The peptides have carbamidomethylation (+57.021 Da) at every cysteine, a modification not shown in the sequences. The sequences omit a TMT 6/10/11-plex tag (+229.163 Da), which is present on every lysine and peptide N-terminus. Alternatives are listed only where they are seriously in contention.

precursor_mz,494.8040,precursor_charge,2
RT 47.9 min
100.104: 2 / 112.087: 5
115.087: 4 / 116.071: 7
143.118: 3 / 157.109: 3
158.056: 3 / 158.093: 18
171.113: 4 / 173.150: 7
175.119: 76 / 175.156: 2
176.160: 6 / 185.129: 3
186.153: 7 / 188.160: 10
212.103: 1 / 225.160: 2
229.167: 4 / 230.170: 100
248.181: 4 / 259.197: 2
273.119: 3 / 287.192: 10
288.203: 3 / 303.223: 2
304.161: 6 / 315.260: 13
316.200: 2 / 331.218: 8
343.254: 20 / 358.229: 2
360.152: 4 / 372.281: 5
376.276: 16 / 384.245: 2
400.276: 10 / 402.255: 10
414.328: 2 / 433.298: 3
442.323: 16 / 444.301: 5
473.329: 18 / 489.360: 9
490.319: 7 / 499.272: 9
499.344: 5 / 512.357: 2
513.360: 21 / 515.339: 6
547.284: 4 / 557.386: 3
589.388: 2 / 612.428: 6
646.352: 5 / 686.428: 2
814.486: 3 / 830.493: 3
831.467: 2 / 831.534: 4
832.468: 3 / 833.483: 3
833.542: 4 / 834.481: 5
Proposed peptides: {"IVAVSDR": "90%"}
Precursor error: +1.9 ppm
Source protein: Small ribosomal subunit protein uS17c (rps17, Q4G357)
Location: 20-26
Organism: Emiliania huxleyi
Neutral mass: 987.593 Da
Order not fixed by the main ion series: S5-D6
Annotated peaks:
- y1 +R, 175.119
- y5, 547.284
- y6 +V, 646.352
- b1 +I, 343.254
- b2 +V, 442.323
- b3 +A, 513.360
- b4 +V, 612.428
- b6 +SD, 814.486
- y1-H2O, 157.109
- y1-NH3, 158.093
- y2-NH3, 273.119
- y3-NH3, 360.152
- a1, 315.260
- a2, 414.328
- immonium R-NH3, 112.087
- tag ion, 230.170

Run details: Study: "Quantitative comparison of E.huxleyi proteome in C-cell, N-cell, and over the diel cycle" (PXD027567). The sample comes from Emiliania huxleyi. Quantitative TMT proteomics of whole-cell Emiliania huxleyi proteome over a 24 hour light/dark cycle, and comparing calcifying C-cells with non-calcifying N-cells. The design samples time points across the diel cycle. Enzymatic digestion was performed using trypsin. The instrument in this experiment was Q Exactive HF; ions were fragmented by HCD.